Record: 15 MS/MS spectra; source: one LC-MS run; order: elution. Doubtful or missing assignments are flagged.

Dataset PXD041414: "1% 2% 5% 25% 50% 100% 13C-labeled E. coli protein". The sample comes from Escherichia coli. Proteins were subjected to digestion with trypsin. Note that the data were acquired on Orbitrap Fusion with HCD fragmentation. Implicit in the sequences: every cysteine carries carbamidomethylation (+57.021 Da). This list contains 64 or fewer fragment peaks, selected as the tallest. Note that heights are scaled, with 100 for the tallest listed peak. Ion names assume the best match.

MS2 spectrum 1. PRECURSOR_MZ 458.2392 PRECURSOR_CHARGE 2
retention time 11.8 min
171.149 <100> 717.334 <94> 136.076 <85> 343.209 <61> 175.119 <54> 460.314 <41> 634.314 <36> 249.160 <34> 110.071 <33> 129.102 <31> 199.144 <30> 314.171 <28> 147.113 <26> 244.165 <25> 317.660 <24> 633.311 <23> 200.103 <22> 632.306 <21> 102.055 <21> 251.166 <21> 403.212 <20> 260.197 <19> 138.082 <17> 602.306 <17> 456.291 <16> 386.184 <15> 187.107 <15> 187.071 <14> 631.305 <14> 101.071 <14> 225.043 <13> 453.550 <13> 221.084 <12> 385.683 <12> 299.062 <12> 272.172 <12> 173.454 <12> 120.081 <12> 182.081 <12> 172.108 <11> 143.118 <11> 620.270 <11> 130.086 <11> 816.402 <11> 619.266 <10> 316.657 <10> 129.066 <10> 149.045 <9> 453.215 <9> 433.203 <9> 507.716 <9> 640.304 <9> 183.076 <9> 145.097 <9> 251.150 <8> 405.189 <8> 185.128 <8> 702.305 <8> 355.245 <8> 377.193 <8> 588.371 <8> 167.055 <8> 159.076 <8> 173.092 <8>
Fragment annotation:
175.119	y1 +R
403.212	y3 +PM
602.306	y5 +AQ
717.334	y6 +D
816.402	y7 +V
199.144	b2 +VV
314.171	b3 +D
386.184	y3-17
171.149	a2
101.071	immonium Q
Match: VVDAQPMR
ID confidence: 98%

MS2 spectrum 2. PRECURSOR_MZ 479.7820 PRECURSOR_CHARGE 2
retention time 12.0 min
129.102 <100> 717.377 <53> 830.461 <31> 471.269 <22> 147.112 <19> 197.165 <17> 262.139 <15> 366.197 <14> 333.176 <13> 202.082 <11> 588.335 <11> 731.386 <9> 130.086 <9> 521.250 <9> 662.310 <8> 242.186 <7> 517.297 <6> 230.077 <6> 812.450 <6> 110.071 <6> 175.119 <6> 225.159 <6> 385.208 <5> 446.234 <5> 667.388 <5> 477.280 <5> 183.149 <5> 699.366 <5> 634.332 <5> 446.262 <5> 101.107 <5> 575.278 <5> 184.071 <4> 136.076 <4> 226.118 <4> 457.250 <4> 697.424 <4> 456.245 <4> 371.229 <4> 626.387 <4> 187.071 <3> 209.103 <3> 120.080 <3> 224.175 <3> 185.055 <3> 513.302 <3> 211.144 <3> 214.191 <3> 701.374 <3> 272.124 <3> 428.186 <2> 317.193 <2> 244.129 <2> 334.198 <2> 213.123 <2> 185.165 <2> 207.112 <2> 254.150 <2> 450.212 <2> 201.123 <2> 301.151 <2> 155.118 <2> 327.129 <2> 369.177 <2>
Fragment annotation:
147.112	y1 +K
262.139	y2 +D
333.176	y3 +A
446.262	y4 +L
517.297	y5 +A
588.335	y6 +A
717.377	y7 +E
830.461	y8 +I
242.186	b2 +KI
371.229	b3 +E
513.302	b5 +AA
626.387	b6 +L
697.424	b7 +A
812.450	b8 +D
129.102	y1-18
130.086	y1-17
244.129	y2-18
699.366	y7-18
224.175	b2-18
225.159	b2-17
213.123	b4-17^2+
101.107	a1
214.191	a2
471.269	prec-17^2+
187.071	internal AD
272.124	internal EAA
385.208	internal IEAA
Match: KIEAALADK
ID confidence: 99%
Likely interfering peptide: NDPLAM[+15.9949]QR [z=2] - y1 175.119, b2 230.077, b3 327.129, y3 450.212, y4 521.250, y5 634.332, y6 731.386

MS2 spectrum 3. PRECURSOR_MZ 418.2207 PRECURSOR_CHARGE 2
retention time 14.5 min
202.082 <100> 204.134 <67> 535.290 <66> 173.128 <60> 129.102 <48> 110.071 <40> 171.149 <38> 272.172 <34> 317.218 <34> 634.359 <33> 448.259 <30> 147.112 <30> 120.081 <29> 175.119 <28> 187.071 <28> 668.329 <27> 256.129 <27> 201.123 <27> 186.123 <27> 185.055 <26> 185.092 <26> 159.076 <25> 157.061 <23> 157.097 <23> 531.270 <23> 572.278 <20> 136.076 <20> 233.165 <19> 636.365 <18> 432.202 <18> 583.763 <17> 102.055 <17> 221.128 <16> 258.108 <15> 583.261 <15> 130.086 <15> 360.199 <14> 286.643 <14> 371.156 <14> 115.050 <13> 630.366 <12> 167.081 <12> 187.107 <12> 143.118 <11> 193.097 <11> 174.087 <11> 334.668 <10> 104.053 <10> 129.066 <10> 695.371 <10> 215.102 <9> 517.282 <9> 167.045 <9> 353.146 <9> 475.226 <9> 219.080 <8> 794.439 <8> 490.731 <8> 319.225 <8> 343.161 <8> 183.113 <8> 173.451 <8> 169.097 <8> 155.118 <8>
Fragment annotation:
147.112	y1 +K
204.134	y2 +G
317.218	y3 +L
448.259	y4 +M
535.290	y5 +S
634.359	y6 +V
202.082	b2 +SN
129.102	y1-18
130.086	y1-17
186.123	y2-18
187.107	y2-17
517.282	y5-18
185.055	b2-17
371.156	b4-17
174.087	a2
104.053	immonium M
Match: SNVSMLGK
ID confidence: 99%

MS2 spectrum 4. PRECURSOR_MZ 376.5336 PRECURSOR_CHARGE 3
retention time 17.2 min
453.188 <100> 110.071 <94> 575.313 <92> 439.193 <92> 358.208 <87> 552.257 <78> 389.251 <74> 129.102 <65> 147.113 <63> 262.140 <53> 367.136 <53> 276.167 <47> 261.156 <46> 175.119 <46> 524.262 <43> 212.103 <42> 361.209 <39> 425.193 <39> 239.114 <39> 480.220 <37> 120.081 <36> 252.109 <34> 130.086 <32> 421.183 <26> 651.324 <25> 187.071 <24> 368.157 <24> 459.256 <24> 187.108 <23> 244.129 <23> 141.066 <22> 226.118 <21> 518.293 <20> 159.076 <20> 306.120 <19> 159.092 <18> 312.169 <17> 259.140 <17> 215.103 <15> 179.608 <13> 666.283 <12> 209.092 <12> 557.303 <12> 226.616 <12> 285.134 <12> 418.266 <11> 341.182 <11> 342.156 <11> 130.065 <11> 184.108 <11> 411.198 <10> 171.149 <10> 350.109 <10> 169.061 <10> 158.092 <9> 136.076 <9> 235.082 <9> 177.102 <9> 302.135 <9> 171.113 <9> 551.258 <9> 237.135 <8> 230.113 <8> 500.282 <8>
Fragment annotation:
147.113	y1 +K
261.156	y2 +N
358.208	y3 +P
179.608	y3^2+
459.256	y4 +T
187.071	b2 +EG
129.102	y1-18
130.086	y1-17
244.129	y2-17
341.182	y3-17
169.061	b2-18
453.188	b4-18
552.257	b5-18
651.324	b6-18
159.076	a2
342.156	internal GFH
110.071	immonium H
120.081	immonium F
Match: EGFHVVTPNK
ID confidence: 90%
Likely interfering peptide: HTEALGELTR [z=3] - y1 175.119, b2 239.114, y2 276.167, b3 368.157, y3 389.251, b4 439.193, y4 518.293, y5 575.313

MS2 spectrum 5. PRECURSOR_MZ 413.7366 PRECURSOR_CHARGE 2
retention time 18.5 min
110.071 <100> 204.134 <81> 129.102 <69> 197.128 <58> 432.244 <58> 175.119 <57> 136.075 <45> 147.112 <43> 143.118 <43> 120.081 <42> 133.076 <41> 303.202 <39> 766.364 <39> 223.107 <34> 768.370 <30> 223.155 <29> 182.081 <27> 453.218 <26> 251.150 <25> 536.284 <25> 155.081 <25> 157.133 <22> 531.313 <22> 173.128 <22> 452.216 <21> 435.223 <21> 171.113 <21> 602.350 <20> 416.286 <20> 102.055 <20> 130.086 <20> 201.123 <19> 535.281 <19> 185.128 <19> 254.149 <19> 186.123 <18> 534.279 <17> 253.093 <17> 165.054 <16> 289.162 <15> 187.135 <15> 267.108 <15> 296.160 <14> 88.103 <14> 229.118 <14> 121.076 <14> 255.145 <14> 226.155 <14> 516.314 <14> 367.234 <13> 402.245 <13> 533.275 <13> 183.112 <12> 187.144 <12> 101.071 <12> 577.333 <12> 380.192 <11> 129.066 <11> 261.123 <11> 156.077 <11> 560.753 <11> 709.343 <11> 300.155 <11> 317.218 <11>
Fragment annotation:
147.112	y1 +K
432.244	y4 +LGD
531.313	y5 +V
602.350	y6 +A
296.160	b3 +[-17.0265]-QLA
129.102	y1-18
130.086	y1-17
197.128	a2
101.071	immonium Q
Match: [-17.0265]-QLAVLGDK
ID confidence: 85%

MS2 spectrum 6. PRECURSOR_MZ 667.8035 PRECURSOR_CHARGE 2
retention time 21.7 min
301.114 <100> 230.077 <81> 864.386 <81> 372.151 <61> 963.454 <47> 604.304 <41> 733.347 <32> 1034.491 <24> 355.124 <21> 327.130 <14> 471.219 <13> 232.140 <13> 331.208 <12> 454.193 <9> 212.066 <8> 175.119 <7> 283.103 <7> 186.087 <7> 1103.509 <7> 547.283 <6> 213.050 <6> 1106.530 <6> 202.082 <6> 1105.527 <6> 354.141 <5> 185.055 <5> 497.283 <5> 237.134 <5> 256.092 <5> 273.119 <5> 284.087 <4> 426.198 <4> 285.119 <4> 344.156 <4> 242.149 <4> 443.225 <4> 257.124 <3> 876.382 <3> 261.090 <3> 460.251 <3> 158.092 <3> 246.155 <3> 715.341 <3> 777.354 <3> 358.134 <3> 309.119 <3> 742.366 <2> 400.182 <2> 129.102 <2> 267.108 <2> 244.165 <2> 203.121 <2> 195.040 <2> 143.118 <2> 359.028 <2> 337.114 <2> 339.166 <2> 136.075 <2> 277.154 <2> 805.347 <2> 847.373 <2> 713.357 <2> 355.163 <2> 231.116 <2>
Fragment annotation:
175.119	y1 +R
232.140	y2 +G
331.208	y3 +V
460.251	y4 +E
547.283	y5 +S
604.304	y6 +G
733.347	y7 +E
864.386	y8 +M
963.454	y9 +V
1034.491	y10 +A
1105.527	y11 +A
230.077	b2 +DN
301.114	b3 +A
372.151	b4 +A
471.219	b5 +V
158.092	y1-17
443.225	y4-17
715.341	y7-18
212.066	b2-18
213.050	b2-17
283.103	b3-18
284.087	b3-17
354.141	b4-18
355.124	b4-17
454.193	b5-17
202.082	a2
273.119	a3
344.156	a4
186.087	internal NA
203.121	internal VM-28
231.116	internal VM
242.149	internal AAV
257.124	internal NAA
261.090	internal ME
1106.530	y11 M+1
Match: DNAAVMEGSEVGR
ID confidence: 99%

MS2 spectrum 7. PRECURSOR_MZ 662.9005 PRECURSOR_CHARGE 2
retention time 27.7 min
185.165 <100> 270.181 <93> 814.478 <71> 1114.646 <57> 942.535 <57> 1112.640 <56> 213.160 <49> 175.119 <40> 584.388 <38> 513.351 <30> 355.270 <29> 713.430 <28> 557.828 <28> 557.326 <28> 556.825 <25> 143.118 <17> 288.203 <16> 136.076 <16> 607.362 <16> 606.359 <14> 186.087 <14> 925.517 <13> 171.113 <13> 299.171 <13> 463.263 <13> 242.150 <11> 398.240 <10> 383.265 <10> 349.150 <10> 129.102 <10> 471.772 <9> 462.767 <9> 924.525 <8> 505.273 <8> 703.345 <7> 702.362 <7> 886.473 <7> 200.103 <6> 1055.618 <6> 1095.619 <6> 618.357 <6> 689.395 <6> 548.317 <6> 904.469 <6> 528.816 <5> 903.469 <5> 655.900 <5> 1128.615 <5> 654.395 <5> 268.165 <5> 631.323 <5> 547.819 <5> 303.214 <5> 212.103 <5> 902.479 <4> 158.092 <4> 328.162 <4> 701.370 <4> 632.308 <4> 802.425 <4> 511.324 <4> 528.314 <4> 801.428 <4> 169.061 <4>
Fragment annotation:
175.119	y1 +R
303.214	y2 +K
513.351	y4 +PL
584.388	y5 +A
713.430	y6 +E
814.478	y7 +T
942.535	y8 +Q
471.772	y8^2+
1055.618	y9 +L
528.314	y9^2+
1112.640	y10 +G
556.825	y10^2+
606.359	y11^2+ +V
213.160	b2 +IV
270.181	b3 +G
383.265	b4 +L
511.324	b5 +Q
158.092	y1-17
924.525	y8-18
925.517	y8-17
462.767	y8-18^2+
463.263	y8-17^2+
1095.619	y10-17
547.819	y10-18^2+
548.317	y10-17^2+
185.165	a2
355.270	a4
143.118	internal GL-28
171.113	internal GL
242.150	internal LQ
299.171	internal GLQ
398.240	internal VGLQ
557.326	y10^2+ M+1
557.828	y10^2+ M+2
Match: IVGLQTEAPLKR
ID confidence: 99%

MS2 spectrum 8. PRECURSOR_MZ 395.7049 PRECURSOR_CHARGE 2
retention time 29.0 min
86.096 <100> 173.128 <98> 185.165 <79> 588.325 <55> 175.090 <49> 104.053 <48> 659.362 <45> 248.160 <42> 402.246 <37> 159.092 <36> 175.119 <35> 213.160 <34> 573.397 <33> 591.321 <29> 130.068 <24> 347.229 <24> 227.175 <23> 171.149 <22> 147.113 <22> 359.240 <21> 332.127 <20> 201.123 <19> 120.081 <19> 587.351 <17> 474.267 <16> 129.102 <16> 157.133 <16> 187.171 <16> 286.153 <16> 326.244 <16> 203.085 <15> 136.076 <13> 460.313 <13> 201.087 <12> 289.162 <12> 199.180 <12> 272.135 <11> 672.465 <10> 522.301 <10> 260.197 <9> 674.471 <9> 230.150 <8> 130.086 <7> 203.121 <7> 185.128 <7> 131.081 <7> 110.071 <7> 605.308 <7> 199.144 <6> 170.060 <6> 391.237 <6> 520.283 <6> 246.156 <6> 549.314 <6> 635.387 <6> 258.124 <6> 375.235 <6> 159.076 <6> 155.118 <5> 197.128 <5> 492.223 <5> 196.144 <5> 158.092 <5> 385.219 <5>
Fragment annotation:
175.119	y1 +R
289.162	y3 +GG
588.325	y5 +LW
659.362	y6 +A
203.085	b2 +MA
158.092	y1-17
272.135	y3-17
286.153	y5-17^2+
175.090	a2
86.096	immonium L/I
104.053	immonium M
159.092	immonium W
Match: MALWGGR
ID confidence: 75%
Other possibilities: MAWLGGR (prob. 10%)
The order of two neighbouring residues is in doubt.

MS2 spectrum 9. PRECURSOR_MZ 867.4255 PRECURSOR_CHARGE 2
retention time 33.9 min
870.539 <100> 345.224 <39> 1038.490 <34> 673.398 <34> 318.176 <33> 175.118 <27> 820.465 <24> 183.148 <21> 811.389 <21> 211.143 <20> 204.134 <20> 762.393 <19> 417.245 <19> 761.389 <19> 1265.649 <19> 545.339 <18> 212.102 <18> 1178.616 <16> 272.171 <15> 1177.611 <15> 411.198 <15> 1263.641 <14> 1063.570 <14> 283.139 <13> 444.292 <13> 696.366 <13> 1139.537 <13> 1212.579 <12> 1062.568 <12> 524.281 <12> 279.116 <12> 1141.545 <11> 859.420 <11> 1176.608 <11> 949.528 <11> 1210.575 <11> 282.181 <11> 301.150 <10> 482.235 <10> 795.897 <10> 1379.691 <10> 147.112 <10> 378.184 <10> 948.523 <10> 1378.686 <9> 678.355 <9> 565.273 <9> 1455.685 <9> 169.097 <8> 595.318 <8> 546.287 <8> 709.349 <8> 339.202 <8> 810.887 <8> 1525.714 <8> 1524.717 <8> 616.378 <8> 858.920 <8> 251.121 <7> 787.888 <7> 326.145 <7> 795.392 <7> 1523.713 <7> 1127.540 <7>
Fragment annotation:
147.112	y1 +K
204.134	y2 +G
318.176	y3 +N
417.245	y4 +V
546.287	y5 +E
709.349	y6 +Y
1038.490	y9 +PMT
1139.537	y10 +T
1210.575	y11 +A
1523.713	y15
810.887	y16^2+ +P
211.143	b2 +LP
282.181	b3 +A
339.202	b4 +G
524.281	b6 +GQ
595.318	b7 +A
696.366	b8 +T
301.150	y3-17
678.355	b8-18
183.148	a2
858.920	prec-17^2+
283.139	internal PAGG
411.198	internal PAGGQ
482.235	internal PAGGQA
859.420	prec-17^2+ M+1
1524.717	y15 M+1
1525.714	y15 M+2
Match: LPAGGQATPMTYEVNGK
ID confidence: 99%

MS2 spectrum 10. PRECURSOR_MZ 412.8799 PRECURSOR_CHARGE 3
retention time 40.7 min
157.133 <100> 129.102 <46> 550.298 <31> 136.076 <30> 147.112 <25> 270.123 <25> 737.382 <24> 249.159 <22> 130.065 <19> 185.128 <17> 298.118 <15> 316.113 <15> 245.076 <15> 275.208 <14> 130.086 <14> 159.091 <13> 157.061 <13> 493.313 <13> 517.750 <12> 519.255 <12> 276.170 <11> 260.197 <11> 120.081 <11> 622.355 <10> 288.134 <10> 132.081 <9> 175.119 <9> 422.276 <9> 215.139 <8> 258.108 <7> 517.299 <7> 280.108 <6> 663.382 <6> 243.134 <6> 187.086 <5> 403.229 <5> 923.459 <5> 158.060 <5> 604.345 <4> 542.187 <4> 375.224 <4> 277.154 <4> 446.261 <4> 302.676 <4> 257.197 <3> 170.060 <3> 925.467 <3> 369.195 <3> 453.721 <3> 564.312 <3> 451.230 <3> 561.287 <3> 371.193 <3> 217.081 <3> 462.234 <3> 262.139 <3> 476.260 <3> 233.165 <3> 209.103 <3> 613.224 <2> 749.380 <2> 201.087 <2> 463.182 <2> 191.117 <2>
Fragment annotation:
147.112	y1 +K
275.208	y2 +K
422.276	y3 +F
493.313	y4 +A
622.355	y5 +E
737.382	y6 +D
369.195	y6^2+
923.459	y7 +W
462.234	y7^2+
185.128	b2 +AI
129.102	y1-18
130.086	y1-17
257.197	y2-18
604.345	y5-18
302.676	y5-18^2+
453.721	y7-17^2+
517.750	y8-18^2+
157.133	a2
201.087	internal EA
215.139	internal IE-28
217.081	internal DE-28
243.134	internal IE
245.076	internal DE
276.170	internal FK
316.113	internal DEA
463.182	internal DEAF
120.081	immonium F
159.091	immonium W
Match: AIEWDEAFKK
ID confidence: 99%

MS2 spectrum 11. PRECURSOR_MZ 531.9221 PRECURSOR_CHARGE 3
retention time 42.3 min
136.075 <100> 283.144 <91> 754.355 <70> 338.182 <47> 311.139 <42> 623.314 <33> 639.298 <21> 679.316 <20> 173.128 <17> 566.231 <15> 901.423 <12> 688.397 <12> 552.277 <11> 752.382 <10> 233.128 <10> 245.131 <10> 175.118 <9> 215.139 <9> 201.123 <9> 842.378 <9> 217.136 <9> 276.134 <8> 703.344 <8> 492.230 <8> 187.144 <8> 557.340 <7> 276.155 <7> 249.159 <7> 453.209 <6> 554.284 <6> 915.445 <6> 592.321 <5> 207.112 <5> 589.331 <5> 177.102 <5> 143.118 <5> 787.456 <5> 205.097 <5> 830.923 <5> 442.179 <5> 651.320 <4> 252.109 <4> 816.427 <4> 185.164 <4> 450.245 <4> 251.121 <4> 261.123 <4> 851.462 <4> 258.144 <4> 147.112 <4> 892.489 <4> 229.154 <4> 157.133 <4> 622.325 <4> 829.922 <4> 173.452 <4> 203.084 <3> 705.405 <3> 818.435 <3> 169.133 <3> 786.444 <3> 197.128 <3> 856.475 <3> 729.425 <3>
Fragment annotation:
147.112	y1 +K
276.155	y2 +E
492.230	y4 +TD
639.298	y5 +F
752.382	y6 +L
915.445	y7 +Y
252.109	b2 +NH
566.231	b6
679.316	b7 +I
842.378	b8 +Y
258.144	y2-18
651.320	a7
136.075	immonium Y
Match: NHEAGGIYLFTDEK
ID confidence: 99%
Likely interfering peptide: YFMAVDYR [z=2] - y1 175.118, b2 311.139, y2 338.182, b3 442.179, y3 453.209, y4 552.277, y5 623.314, y6 754.355, y7 901.423

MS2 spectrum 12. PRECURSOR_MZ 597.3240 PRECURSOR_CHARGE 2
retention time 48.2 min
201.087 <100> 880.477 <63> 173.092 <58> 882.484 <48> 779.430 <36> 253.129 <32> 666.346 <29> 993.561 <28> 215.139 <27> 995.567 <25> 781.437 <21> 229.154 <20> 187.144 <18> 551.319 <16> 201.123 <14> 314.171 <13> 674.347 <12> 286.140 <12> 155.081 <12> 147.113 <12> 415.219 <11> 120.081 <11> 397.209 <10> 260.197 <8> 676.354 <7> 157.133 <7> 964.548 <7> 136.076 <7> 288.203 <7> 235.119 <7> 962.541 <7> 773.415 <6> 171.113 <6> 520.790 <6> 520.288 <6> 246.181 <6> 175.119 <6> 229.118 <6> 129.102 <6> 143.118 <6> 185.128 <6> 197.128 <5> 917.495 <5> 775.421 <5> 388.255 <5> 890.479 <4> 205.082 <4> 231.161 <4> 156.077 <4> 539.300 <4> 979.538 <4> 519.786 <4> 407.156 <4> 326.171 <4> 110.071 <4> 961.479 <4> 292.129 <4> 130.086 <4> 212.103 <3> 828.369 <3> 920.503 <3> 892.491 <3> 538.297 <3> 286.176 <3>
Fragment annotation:
147.113	y1 +K
260.197	y2 +L
388.255	y3 +Q
551.319	y4 +Y
666.346	y5 +D
779.430	y6 +L
880.477	y7 +T
993.561	y8 +I
201.087	b2 +AE
314.171	b3 +I
415.219	b4 +T
129.102	y1-18
130.086	y1-17
397.209	b4-18
173.092	a2
286.176	a3
187.144	internal IT-28
197.128	internal IT-18
201.123	internal LD-28
215.139	internal IT
229.118	internal LD
292.129	internal YQ
407.156	internal DYQ
136.076	immonium Y
Match: AEITLDYQLK
ID confidence: 99%

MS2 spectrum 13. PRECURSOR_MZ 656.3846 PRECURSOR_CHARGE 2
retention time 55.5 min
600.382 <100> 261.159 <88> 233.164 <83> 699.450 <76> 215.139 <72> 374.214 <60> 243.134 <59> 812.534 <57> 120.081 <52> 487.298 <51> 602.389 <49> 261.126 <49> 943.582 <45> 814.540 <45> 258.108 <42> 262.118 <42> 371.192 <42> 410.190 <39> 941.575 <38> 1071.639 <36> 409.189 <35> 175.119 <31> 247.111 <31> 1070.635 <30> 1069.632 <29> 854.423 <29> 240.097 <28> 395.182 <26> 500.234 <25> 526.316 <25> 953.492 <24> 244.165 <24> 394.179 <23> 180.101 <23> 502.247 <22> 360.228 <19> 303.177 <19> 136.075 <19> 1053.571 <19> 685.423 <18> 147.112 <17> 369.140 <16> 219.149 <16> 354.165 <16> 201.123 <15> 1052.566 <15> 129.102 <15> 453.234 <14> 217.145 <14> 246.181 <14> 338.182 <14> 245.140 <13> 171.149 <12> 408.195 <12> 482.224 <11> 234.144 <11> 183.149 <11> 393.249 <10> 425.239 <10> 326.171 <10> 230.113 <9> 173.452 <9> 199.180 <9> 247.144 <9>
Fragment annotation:
175.119	y1 +R
303.177	y2 +Q
374.214	y3 +A
487.298	y4 +L
600.382	y5 +L
699.450	y6 +V
812.534	y7 +L
941.575	y8 +E
1069.632	y9 +Q
243.134	b2 +LE
371.192	b3 +Q
500.234	b4 +E
526.316	y9-18^2+
354.165	b3-17
482.224	b4-18
215.139	a2
1070.635	y9 M+1
1071.639	y9 M+2
Match: LEQELVLLAQR
ID confidence: 99%

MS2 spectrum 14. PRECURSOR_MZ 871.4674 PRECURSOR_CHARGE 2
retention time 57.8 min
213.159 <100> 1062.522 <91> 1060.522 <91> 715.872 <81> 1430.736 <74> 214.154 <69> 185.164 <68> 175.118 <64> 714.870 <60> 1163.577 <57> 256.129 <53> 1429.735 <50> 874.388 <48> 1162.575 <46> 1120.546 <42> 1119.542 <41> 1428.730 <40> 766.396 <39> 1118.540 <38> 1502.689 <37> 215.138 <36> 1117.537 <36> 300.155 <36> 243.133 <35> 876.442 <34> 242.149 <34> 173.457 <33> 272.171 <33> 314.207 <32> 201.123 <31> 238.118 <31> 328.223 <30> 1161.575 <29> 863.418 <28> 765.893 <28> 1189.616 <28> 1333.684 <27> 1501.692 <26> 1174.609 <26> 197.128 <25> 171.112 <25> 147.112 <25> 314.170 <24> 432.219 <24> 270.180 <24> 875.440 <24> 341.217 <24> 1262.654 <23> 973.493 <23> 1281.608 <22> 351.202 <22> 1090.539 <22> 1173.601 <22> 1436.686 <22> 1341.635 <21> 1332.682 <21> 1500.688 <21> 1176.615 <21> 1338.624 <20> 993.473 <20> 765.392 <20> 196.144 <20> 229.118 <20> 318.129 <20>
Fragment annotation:
175.118	y1 +R
432.219	y3 +QE
973.493	y8
1060.522	y9 +S
1173.601	y10 +I
1428.730	y13 +PGT
714.870	y13^2+
765.392	y14^2+ +T
213.159	b2 +IV
314.207	b3 +T
185.164	a2
238.118	internal TPG-18
256.129	internal TPG
314.170	internal EAL
765.893	y14^2+ M+1
766.396	y14^2+ M+2
1174.609	y10 M+1
1429.735	y13 M+1
1430.736	y13 M+2
Match: IVTPGTISDEALLQER
ID confidence: 90%

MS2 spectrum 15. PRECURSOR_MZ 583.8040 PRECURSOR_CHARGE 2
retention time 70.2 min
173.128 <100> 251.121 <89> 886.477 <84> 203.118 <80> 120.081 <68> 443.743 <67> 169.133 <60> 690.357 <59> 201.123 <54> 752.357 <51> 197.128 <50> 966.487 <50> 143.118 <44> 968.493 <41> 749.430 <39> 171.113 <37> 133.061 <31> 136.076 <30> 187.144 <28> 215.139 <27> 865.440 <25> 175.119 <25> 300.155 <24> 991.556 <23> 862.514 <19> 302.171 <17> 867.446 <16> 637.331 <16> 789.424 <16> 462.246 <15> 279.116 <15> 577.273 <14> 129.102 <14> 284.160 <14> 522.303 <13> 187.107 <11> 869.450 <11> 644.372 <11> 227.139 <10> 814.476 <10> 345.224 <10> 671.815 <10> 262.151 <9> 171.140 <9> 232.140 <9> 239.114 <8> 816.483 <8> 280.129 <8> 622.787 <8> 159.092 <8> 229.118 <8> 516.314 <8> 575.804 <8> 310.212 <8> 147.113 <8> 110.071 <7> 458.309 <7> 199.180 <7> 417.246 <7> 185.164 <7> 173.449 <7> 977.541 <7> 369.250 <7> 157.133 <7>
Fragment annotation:
175.119	y1 +R
262.151	y2 +S
522.303	y4 +FL
637.331	y5 +D
752.357	y6 +D
865.440	y7 +L
966.487	y8 +T
201.123	b2 +SL
302.171	b3 +T
284.160	b3-18
173.128	a2
120.081	immonium F
Match: SLTLDDFLSR
ID confidence: 99%